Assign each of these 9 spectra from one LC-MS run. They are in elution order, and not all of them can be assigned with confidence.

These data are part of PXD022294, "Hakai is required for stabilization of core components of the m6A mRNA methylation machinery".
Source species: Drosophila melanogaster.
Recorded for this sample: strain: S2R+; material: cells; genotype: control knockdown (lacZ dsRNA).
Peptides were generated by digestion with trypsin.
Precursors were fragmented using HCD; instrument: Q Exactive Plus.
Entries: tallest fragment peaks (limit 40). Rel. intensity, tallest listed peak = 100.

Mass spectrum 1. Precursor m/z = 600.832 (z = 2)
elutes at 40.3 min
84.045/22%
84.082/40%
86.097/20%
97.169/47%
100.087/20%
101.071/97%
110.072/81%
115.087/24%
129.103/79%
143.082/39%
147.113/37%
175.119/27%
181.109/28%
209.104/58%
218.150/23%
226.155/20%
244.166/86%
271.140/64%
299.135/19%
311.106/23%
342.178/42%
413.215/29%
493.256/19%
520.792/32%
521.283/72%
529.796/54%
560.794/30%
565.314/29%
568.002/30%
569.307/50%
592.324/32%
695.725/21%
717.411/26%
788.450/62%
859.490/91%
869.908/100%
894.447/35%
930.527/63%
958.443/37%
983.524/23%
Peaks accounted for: 84.045 is imm(E-H2O), 84.082 is imm(K-NH3), 86.097 is imm(L/I), 101.071 is imm(Q), 115.087 is a2, 129.103 is y1-H2O, 143.082 is b2, 147.113 is y1, 218.150 is y2, 271.140 is b3, 342.178 is b4, 413.215 is b5, 520.792 is y10-H2O^2, 521.283 is y10-NH3^2, 529.796 is y10^2, 565.314 is y11^2, 592.324 is prec-NH3^2, 717.411 is y6, 788.450 is y7, 859.490 is y8, 930.527 is y9, 983.524 is b10
Best match: AAQAAALEKEAK
Reliability: 0.99
Not ruled out: nothing close
Molecular formula: C51H89N15O18 | Share of listed intensity explained: 58%

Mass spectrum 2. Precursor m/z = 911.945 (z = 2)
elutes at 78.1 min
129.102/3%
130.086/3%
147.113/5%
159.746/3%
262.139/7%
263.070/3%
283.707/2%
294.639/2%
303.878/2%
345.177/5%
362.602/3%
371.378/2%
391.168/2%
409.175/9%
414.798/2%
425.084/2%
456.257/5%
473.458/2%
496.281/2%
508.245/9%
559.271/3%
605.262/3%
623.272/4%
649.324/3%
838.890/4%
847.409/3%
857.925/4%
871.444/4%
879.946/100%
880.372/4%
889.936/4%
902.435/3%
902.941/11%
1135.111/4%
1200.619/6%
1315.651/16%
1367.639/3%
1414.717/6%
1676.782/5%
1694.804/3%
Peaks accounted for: 129.102 is y1-H2O, 130.086 is y1-NH3, 147.113 is y1, 262.139 is y2, 345.177 is y3-CH4SO, 391.168 is y3-H2O, 409.175 is y3, 456.257 is b4, 508.245 is y4, 559.271 is y5-CH4SO, 605.262 is y5-H2O, 623.272 is y5, 649.324 is b13-H2O^2, 838.890 is b16^2, 879.946 is prec-CH4SO^2, 902.941 is prec-H2O^2, 1200.619 is b12, 1315.651 is b13, 1367.639 is y13, 1414.717 is b14, 1676.782 is b16
Best match: RGELPATTSTSVDVM(ox)DK
Reliability: 0.90
Not ruled out: nothing close
Molecular formula: C74H127N21O30S | Share of listed intensity explained: 80%

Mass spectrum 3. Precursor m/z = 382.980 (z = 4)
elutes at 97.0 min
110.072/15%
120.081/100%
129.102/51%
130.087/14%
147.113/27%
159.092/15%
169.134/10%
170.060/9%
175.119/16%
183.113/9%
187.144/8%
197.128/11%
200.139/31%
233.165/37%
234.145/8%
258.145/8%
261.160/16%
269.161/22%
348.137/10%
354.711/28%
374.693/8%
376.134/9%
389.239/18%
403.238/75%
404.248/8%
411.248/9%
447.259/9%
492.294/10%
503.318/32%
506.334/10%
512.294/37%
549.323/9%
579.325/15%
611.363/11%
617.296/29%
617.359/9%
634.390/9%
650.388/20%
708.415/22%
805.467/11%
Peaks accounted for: 110.072 is imm(H), 175.119 is y1, 200.139 is a2, 269.161 is y7^3, 354.711 is y6^2, 403.238 is y7^2, 411.248 is y3, 512.294 is y4, 708.415 is y6, 805.467 is y7
Best match: NLAKPSLPPVTVHR
Reliability: 0.90
Not ruled out: nothing close
Molecular formula: C69H117N21O18 | Share of listed intensity explained: 33%

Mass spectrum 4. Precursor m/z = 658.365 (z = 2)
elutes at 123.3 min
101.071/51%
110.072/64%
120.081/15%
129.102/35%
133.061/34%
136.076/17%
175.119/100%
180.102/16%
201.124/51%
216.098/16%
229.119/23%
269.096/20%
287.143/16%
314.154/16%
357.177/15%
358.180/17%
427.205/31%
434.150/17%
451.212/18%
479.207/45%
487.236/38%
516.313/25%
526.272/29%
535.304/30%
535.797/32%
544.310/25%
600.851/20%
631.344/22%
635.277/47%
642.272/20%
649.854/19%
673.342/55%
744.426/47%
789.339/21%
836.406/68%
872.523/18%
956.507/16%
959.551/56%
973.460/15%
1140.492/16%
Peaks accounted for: 101.071 is imm(Q), 175.119 is y1, 201.124 is a2, 229.119 is b2, 357.177 is b3, 516.313 is y4, 535.304 is y9-H2O^2, 535.797 is y9-NH3^2, 544.310 is y9^2, 600.851 is y10^2, 631.344 is y5, 649.854 is prec-NH3^2, 744.426 is y6, 872.523 is y7, 959.551 is y8
Best match: DLQSKLDVLER
Reliability: 0.99
Not ruled out: nothing close
Molecular formula: C56H98N16O20 | Share of listed intensity explained: 43%
Another precursor seems to contribute: C(nem)LHYFVHDR/2 at m/z 657.81, with 427.205 is y3, 479.207 is b3, 526.272 is y4, 642.272 is b4, 673.342 is y5, 789.339 is b5, 836.406 is y6, 973.460 is y7, 1140.492 is b8

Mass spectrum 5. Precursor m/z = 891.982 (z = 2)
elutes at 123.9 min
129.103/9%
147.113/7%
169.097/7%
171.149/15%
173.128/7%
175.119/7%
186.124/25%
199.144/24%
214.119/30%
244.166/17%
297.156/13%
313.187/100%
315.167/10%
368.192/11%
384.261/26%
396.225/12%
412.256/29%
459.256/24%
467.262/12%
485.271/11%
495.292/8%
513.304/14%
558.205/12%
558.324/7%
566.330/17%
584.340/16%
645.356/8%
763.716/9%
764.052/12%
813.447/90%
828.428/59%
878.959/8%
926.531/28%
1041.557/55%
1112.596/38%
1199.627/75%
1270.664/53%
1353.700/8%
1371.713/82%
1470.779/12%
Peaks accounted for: 129.103 is y1-H2O, 147.113 is y1, 169.097 is int PA, 171.149 is a2, 186.124 is int VN-CO, 199.144 is b2, 214.119 is int VN, 244.166 is y2, 297.156 is int NVT-H2O, 313.187 is b3, 315.167 is int NVT, 384.261 is a4, 412.256 is b4, 459.256 is y5, 495.292 is b5-H2O, 513.304 is b5, 558.324 is y6, 566.330 is b6-H2O, 584.340 is b6, 645.356 is y7, 813.447 is y9, 926.531 is y10, 1041.557 is y11, 1112.596 is y12, 1199.627 is y13, 1270.664 is y14, 1353.700 is y15-H2O, 1371.713 is y15, 1470.779 is y16
Best match: VVNVTASADLPASVGGTPK
Reliability: 0.99
Not ruled out: nothing close
Molecular formula: C77H131N21O27 | Share of listed intensity explained: 84%

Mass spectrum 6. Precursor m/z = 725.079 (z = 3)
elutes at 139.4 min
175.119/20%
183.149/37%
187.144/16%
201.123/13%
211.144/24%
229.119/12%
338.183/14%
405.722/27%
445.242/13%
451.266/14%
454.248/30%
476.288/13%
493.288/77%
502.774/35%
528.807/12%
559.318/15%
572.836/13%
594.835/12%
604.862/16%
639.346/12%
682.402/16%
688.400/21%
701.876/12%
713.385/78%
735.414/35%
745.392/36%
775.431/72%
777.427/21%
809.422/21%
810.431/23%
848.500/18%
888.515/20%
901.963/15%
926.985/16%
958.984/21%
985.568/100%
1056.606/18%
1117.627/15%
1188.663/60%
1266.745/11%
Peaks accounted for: 183.149 is int PI-CO, 201.123 is int LS, 211.144 is int PI, 405.722 is b8^2, 445.242 is b9-H2O^2, 454.248 is b9^2, 476.288 is int PPPLA, 493.288 is y10^2, 502.774 is b10^2, 528.807 is y11^2, 559.318 is b11^2, 594.835 is b12^2, 682.402 is y14^2, 688.400 is y7, 713.385 is b7, 775.431 is y8, 810.431 is b8, 888.515 is y9, 985.568 is y10, 1056.606 is y11, 1117.627 is b11, 1188.663 is b12, 1266.745 is y13
Best match: KPITDSAPPPLAPLSGANVVTK
Reliability: 0.90
Not ruled out: nothing close
Molecular formula: C98H165N25O30 | Share of listed intensity explained: 70%

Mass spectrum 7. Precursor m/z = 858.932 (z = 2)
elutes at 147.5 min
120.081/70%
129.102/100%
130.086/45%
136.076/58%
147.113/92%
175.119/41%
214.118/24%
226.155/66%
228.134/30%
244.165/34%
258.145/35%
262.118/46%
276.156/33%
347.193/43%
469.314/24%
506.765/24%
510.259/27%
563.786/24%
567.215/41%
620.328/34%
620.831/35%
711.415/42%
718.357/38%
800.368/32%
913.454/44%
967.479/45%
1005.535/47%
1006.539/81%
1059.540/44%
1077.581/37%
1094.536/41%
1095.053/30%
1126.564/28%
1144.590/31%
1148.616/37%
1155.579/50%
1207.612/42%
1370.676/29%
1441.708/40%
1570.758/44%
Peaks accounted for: 120.081 is imm(F), 129.102 is y1-H2O, 130.086 is y1-NH3, 136.076 is imm(Y), 147.113 is y1, 258.145 is y2-H2O, 262.118 is b2, 276.156 is y2, 347.193 is y3, 510.259 is y4, 1094.536 is b9, 1207.612 is b10, 1370.676 is b11, 1441.708 is b12, 1570.758 is b13
Best match: FNFETGRIELYAEK
Reliability: 0.90
Not ruled out: nothing close
Molecular formula: C79H117N19O24 | Share of listed intensity explained: 44%

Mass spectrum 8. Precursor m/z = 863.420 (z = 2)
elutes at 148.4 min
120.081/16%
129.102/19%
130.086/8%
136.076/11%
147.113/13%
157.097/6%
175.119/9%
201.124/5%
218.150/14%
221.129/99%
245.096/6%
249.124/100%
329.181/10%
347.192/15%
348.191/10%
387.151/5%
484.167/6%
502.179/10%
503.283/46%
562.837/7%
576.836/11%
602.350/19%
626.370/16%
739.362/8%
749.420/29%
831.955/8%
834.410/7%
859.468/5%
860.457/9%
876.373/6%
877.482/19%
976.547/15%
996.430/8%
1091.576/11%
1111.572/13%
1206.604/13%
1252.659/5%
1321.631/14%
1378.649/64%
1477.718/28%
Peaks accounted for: 120.081 is imm(F), 129.102 is y1-H2O, 130.086 is y1-NH3, 147.113 is y1, 157.097 is int VG, 201.124 is y2-NH3, 218.150 is y2, 221.129 is a2, 249.124 is b2, 329.181 is y3-H2O, 347.192 is y3, 348.191 is b3, 387.151 is int VGDD, 503.283 is y5, 602.350 is y6, 739.362 is y14^2, 749.420 is y7, 859.468 is y8-H2O, 860.457 is y8-NH3, 877.482 is y8, 976.547 is y9, 1091.576 is y10, 1206.604 is y11, 1321.631 is y12, 1378.649 is y13, 1477.718 is y14
Best match: TFVGDDDVQFVGVEAK
Reliability: 0.99
Not ruled out: nothing close
Molecular formula: C77H116N18O27 | Share of listed intensity explained: 83%

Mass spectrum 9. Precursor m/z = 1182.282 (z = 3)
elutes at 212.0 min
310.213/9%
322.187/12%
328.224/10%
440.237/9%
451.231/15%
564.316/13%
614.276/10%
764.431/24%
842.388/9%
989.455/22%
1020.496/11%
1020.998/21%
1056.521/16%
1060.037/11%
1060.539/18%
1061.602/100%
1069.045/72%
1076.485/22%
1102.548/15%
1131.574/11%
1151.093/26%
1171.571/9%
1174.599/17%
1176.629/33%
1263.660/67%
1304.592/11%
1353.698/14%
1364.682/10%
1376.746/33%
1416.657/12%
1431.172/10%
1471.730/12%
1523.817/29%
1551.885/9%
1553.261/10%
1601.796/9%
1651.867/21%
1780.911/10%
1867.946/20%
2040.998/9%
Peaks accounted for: 310.213 is b3-H2O, 328.224 is b3, 440.237 is y3, 1020.496 is y17^2, 1020.998 is y17^2 isotope, 1353.698 is y11, 1364.682 is y23^2
Best match: LLTLYNVNLQYVAPNSLQM(ox)PDEVVQFVHQR
Reliability: 0.60
Not ruled out: nothing close